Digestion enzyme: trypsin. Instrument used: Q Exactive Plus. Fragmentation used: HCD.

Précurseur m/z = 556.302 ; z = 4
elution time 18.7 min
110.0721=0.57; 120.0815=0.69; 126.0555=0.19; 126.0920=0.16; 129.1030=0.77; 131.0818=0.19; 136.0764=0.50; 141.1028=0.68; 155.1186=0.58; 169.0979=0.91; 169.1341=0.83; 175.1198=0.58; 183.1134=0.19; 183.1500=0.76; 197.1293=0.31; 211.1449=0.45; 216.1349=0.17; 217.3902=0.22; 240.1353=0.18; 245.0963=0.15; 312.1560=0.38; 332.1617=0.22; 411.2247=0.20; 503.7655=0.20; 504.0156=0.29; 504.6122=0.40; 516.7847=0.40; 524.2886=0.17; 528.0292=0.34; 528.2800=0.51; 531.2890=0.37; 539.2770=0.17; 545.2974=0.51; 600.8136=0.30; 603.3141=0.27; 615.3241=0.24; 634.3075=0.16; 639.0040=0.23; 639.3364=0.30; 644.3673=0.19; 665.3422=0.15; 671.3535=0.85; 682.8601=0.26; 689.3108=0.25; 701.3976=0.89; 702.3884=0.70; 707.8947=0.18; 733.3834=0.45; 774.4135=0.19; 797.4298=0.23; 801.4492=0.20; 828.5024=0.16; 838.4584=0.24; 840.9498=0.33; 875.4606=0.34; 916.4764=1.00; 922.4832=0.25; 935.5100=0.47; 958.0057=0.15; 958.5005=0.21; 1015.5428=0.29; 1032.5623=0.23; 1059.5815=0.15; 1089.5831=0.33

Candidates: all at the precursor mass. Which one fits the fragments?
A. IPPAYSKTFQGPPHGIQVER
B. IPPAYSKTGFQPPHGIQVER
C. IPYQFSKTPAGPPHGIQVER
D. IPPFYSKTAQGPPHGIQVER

A, peptide IPPAYSKTFQGPPHGIQVER. For the b and y ions, the match counts are 20 for A, 18 for B, 12 for C and 14 for D.

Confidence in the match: 99%
Identified fragments: Imm-H 110.0721, Imm-F 120.0815, Imm-Y 136.0764, int. PA-CO 141.1028, int. PA 169.0979, y1 175.1198, a2 183.1500, b2 211.1449, int. SK 216.1349, int. PAY 332.1617, y18 4+ 503.7655, y18 4+ M+1 504.0156, y9 2+ 516.7847, b5-H2O 524.2886, y19 4+ 528.0292, y19 4+ M+1 528.2800, y4 531.2890, y10 2+ 545.2974, y11-NH3 2+ 600.8136, y16 3+ 615.3241, y17 3+ 639.0040, y17 3+ M+1 639.3364, y5 644.3673, y18 3+ 671.3535, y12 2+ 682.8601, y6 701.3976, y13 2+ 733.3834, y14 2+ 797.4298, y7 838.4584, y15 2+ 840.9498, y16 2+ 922.4832, y8 935.5100, y17 2+ 958.0057, y17 2+ M+1 958.5005, y9-NH3 1015.5428, y9 1032.5623, y10 1089.5831